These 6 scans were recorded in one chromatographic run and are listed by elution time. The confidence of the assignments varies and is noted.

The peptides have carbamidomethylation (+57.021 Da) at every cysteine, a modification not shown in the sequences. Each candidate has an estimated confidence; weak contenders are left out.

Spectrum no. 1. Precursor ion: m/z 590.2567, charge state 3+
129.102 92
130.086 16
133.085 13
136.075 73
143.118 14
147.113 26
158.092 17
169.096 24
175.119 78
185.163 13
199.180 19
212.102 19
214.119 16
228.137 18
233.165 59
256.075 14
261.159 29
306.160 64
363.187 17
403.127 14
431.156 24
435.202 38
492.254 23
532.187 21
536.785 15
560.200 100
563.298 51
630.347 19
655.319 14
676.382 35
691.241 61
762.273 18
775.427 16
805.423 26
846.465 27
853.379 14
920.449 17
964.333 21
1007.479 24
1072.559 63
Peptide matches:
* M[+15.9949]T[-18.0106]AEEMASDELKEMR 35%
* M[+15.9949]TAE[-18.0106]EMASDELKEMR 35%
* M[+15.9949]TAEE[-18.0106]MASDELKEMR 15%
Too few site-determining ions to place the modification firmly.
Source protein: Transcription elongation factor A protein 1 (Tcea1, P10711)
Fragment ions (first sequence): y1 = 175.119; y2 = 306.160; y3 = 435.202; y4 = 563.298; y5 = 676.382; y6 = 805.423; y7 = 920.449; y8 = 1007.479; b4 = 431.156; b5 = 560.200; b6 = 691.241; b7 = 762.273; b9 = 964.333; y1-NH3 = 158.092

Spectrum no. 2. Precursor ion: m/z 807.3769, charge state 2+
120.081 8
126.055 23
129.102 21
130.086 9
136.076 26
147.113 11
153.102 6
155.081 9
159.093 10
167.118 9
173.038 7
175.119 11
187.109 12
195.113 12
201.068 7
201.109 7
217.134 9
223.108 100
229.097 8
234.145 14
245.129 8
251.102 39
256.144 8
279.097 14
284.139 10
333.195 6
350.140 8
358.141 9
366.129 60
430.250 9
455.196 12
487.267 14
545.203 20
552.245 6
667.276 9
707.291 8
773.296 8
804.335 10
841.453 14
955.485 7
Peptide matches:
* M[+15.9949]AQTN[-17.0265]PMPGSLGPWK 25%
* M[+15.9949]AQ[-17.0265]TNPMPGSLGPWK 10%
Too few site-determining ions to place the modification firmly.
Fragment ions (first sequence): y1 = 147.113; y2 = 333.195; y3 = 430.250; y4 = 487.267; y8 = 841.453; b5 = 545.203; b7 = 773.296; y1-H2O = 129.102; y1-NH3 = 130.086; y9-NH3 = 955.485; b2-CH4SO = 155.081; b2-H2O = 201.068; imm W = 159.093

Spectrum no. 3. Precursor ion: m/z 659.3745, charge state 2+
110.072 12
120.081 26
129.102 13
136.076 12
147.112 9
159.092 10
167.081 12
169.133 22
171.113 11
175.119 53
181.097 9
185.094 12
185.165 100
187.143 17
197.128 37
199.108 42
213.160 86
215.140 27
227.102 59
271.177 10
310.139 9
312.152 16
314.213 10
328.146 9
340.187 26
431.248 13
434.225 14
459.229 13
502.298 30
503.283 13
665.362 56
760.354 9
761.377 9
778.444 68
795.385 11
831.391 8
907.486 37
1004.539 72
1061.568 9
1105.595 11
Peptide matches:
* VLTPELYAE[+14.0157]LR 85%
Modifications: methylation on E9
Intensity explained: 75%
Bond coverage: 7 of 10
Source protein: Creatine kinase B-type (Ckb, Q04447)
Fragment ions: y1 = 175.119; y4 = 502.298; y5 = 665.362; y6 = 778.444; y7 = 907.486; y8 = 1004.539; y9 = 1105.595; b2 = 213.160; y2-NH3 = 271.177; a2 = 185.165; int(TP-CO) = 171.113; int(TP-H2O) = 181.097; int(LT-CO) = 187.143; int(LT-H2O) = 197.128; int(TP) = 199.108; int(LT) = 215.140; int(PE) = 227.102; int(PEL) = 340.187; imm Y = 136.076

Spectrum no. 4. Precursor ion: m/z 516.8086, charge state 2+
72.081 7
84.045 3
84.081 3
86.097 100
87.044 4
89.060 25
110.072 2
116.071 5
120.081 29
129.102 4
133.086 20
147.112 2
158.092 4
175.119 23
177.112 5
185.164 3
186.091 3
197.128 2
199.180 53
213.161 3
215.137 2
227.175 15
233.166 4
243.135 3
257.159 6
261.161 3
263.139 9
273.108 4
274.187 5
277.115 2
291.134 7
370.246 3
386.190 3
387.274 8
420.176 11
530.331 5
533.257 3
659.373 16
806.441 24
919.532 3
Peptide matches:
* LLFEE[+14.0157]LVR 90%
Modifications: methylation on E5
Intensity explained: 77%
Bond coverage: 7 of 7
Source protein: Isoform M1 of Pyruvate kinase PKM (Pkm, P52480-2)
Fragment ions: y1 = 175.119; y2 = 274.187; y3 = 387.274; y4 = 530.331; y5 = 659.373; y6 = 806.441; y7 = 919.532; b2 = 227.175; y1-NH3 = 158.092; y2-NH3 = 257.159; y3-NH3 = 370.246; a2 = 199.180; int(LV-CO) = 185.164; int(LV) = 213.161; int(LF-CO) = 233.166; int(LF) = 261.161; int(EE[+14.0157]) = 273.108; int(EE[+14.0157]L) = 386.190; int(FEE[+14.0157]) = 420.176; int(LFEE[+14.0157]) = 533.257; imm V = 72.081; imm E-H2O = 84.045; imm L/I = 86.097; imm F = 120.081

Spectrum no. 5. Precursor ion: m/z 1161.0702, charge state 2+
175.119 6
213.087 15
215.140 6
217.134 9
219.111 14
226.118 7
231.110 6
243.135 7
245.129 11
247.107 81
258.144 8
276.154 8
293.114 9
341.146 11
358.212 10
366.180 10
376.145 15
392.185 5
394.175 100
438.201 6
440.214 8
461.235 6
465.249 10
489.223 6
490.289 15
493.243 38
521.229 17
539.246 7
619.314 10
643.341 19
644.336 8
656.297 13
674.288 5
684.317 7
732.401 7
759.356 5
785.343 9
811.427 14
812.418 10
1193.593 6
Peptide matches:
* [+26.0157]-YGFVYELETGEQFLETIEK 90%
Modifications: an acetaldehyde adduct on the N-terminus
Intensity explained: 62%
Bond coverage: 9 of 18
Source protein: Phosducin (Pdc, Q9QW08)
Fragment ions: y2 = 276.154; y4 = 490.289; y6 = 732.401; y10 = 1193.593; b2 = 247.107; b3 = 394.175; b4 = 493.243; b5 = 656.297; b6 = 785.343; y2-H2O = 258.144; a2 = 219.111; a3 = 366.180; a4 = 465.249; int(TI) = 215.140; int(EL) = 243.135; int(YE) = 293.114; int(FVYE) = 539.246

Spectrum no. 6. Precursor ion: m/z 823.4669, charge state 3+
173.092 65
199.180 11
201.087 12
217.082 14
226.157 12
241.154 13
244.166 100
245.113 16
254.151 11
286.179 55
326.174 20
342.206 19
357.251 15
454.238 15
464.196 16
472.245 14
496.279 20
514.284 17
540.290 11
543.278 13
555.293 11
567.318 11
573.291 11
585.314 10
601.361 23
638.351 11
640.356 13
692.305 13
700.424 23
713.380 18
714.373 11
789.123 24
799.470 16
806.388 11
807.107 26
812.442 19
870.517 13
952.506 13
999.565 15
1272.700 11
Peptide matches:
* TALLDAAGVASLLTTAEAVVTE[+14.0157]IPK 85%
Modifications: methylation on E22
Intensity explained: 63%
Bond coverage: 13 of 24
Source protein: 60 kDa heat shock protein, mitochondrial (Hspd1, P63038)
Fragment ions: y2 = 244.166; y3 = 357.251; y5 = 601.361; y6 = 700.424; y8 = 870.517; y9 = 999.565; y12 = 1272.700; b2 = 173.092; b3 = 286.179; b5 = 514.284; b6 = 585.314; b8 = 713.380; b9 = 812.442; y6-NH3(2+) = 342.206; b5-H2O = 496.279; b6-H2O = 567.318; b7-H2O = 638.351; b11-H2O = 952.506; int(AE) = 201.087; int(TE[+14.0157]) = 245.113

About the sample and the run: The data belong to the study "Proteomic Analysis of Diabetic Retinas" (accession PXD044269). This sample is of Mus musculus origin. The study asks how diabetes changes the retinal proteome and O-glycoproteome in mice. Retinas from streptozotocin-induced diabetic and vehicle-treated control mice were taken 12 weeks after injection and analysed by global GeLC-MS/MS proteomics, with a separate O-glycan enriched workflow. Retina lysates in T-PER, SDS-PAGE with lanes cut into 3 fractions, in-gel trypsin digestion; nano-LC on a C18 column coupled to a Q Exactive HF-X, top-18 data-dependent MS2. The peptides come from proteins digested with trypsin. For these spectra the fragmentation method was HCD.